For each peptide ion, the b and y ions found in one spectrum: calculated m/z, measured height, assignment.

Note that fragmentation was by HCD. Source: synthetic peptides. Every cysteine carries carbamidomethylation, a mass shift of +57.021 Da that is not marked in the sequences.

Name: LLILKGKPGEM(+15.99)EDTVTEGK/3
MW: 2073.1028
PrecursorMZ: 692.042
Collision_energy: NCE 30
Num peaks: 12
147.11 334 y1
204.13 515 y2
227.18 999 b2
340.26 624 b3
434.22 233 y4
654.78 326 y12++
747.34 544 y14++
771.42 134 b14++
811.39 831 y15++
867.93 769 y16++
924.47 579 y17++
1308.56 225 y12

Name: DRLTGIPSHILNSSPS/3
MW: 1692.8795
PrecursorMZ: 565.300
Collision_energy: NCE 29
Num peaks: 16
106.05 115 y1
203.10 999 y2
290.13 29 y3
420.73 16 b8++
486.27 24 b4
489.26 261 b9++
543.29 57 b5
545.80 289 b10++
602.35 198 b11++
656.37 174 b6
659.37 267 b12++
702.88 131 b13++
746.40 106 b14++
840.46 37 b8
977.52 34 b9
1090.60 17 b10

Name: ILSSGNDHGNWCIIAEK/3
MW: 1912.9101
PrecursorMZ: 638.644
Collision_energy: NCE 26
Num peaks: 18
147.11 14 y1
227.18 137 b2
276.16 12 y2
314.21 13 b3
347.19 32 y3
460.28 41 y4
573.36 4 y5
614.30 16 y10++
671.29 5 b12++
728.84 4 y12++
733.39 10 y6
757.35 35 y13++
800.86 94 y14++
844.38 999 y15++
900.92 205 y16++
1090.54 19 y9
1227.59 6 y10
1341.56 6 b12

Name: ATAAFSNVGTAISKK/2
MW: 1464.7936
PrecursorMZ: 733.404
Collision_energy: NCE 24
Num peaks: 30
147.11 131 y1
173.09 142 b2
244.13 348 b3
275.21 79 y2
315.17 535 b4
362.24 379 y3
462.23 238 b5
475.32 104 y4
502.79 36 y10++
546.36 103 y5
549.27 86 b6
576.32 301 y11++
611.84 479 y12++
647.36 778 y13++
663.31 45 b7
697.89 213 y14++
704.43 709 y7
762.38 213 b8
803.50 220 y8
819.40 12 b9
917.54 356 y9
920.45 18 b10
991.48 47 b11
1004.57 999 y10
1104.57 70 b12
1151.64 709 y11
1191.60 17 b13
1222.68 183 y12
1293.72 98 y13
1319.70 14 b14

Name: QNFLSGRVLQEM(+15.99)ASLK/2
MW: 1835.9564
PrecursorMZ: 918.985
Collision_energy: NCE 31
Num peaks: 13
147.11 861 y1
243.11 728 b2
260.20 615 y2
347.23 999 y3
390.18 472 b3
418.27 492 y4
565.30 151 y5
694.34 176 y6
789.39 285 b14++
902.48 515 b8
1015.57 683 b9
1143.63 241 b10
1272.67 556 b11

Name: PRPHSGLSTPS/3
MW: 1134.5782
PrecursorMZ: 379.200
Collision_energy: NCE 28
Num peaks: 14
106.05 17 y1
203.10 999 y2
244.64 89 b4++
254.16 230 b2
288.16 110 b5++
316.67 649 b6++
373.21 387 b7++
416.72 222 b8++
467.25 84 b9++
488.27 145 b4
504.27 47 y5
575.30 61 b5
632.33 184 b6
745.41 132 b7

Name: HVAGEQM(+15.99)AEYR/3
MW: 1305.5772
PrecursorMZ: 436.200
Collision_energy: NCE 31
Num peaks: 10
175.12 426 y1
237.13 484 b2
308.17 168 b3
311.65 230 b6++
338.18 477 y2
365.19 368 b4
467.22 395 y3
494.24 477 b5
538.26 999 y4
622.29 456 b6

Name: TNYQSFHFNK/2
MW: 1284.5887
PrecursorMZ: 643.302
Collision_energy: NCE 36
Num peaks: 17
147.11 137 y1
216.10 999 b2
261.16 248 y2
379.16 218 b3
408.22 277 y3
454.22 30 y7++
507.22 7 b4
535.76 21 y8++
545.28 305 y4
592.78 7 y9++
594.25 17 b5
692.35 115 y5
779.38 365 y6
878.38 24 b7
907.44 96 y7
1070.51 162 y8
1184.55 10 y9

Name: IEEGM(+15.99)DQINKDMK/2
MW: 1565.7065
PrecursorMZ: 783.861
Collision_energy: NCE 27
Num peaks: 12
147.11 160 y1
243.13 519 b2
278.15 999 y2
393.18 92 y3
598.28 379 y10++
662.80 919 y11++
727.32 160 y12++
876.46 129 y7
991.49 284 y8
1195.54 107 y10
1289.57 451 b11
1324.59 108 y11

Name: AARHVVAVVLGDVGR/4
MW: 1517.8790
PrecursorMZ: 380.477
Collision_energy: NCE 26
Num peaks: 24
166.11 21 y3++
175.12 63 y1
223.62 14 y4++
232.14 286 y2
252.13 5 y5++
268.16 33 b5++
299.18 4 b3
308.67 16 y6++
317.69 187 b6++
331.21 542 y3
353.21 871 b7++
402.75 999 b8++
436.24 31 b4
446.24 194 y4
452.28 184 b9++
503.26 726 y5
508.82 10 b10++
535.31 49 b5
537.33 5 b11++
616.34 100 y6
634.38 66 b6
705.42 268 b7
804.48 372 b8
903.55 54 b9

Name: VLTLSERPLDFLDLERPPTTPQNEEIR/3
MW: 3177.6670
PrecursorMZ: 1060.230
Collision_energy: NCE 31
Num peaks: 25
175.12 291 y1
213.16 106 b2
288.20 487 y2
314.21 74 b3
417.25 101 y3
641.33 245 y11++
719.38 201 y12++
799.47 95 b7
840.44 999 y14++
885.44 73 y7
897.95 64 y15++
949.52 461 b16++
954.49 42 y16++
1028.03 690 y17++
1085.54 33 y18++
1124.63 531 b10
1147.62 60 b20++
1184.59 57 y10
1190.61 199 y20++
1260.18 41 b22++
1281.64 379 y11
1446.24 216 b25++
1499.81 269 b13
1502.78 84 b26++
1741.94 48 b15

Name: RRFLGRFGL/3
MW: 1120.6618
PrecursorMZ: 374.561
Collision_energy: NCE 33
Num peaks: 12
132.10 466 y1
157.11 278 b2++
189.12 156 y2
315.70 85 b5++
336.19 60 y3
393.75 62 b6++
483.29 112 y8++
492.29 60 y4
549.31 999 y5
630.38 75 b5
662.40 325 y6
809.47 127 y7

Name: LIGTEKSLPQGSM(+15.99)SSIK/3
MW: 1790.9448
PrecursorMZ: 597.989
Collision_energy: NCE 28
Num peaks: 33
147.11 24 y1
227.18 151 b2
260.20 9 y2
284.20 13 b3
334.67 2 y6++
347.23 10 y3
363.18 4 y7++
385.24 5 b4
427.21 4 y8++
434.26 13 y4
475.73 208 y9++
514.29 4 b5
532.28 6 y10++
534.31 2 b10++
581.30 18 y5
639.84 53 y12++
642.38 6 b6
668.33 20 y6
704.36 43 y13++
723.37 5 b14++
725.35 132 y7
729.41 39 b7
754.88 46 y14++
766.88 1 b15++
783.40 999 y15++
823.43 7 b16++
839.94 113 y16++
842.50 54 b8
853.41 35 y8
950.46 260 y9
1063.55 33 y10
1150.58 60 y11
1278.67 3 y12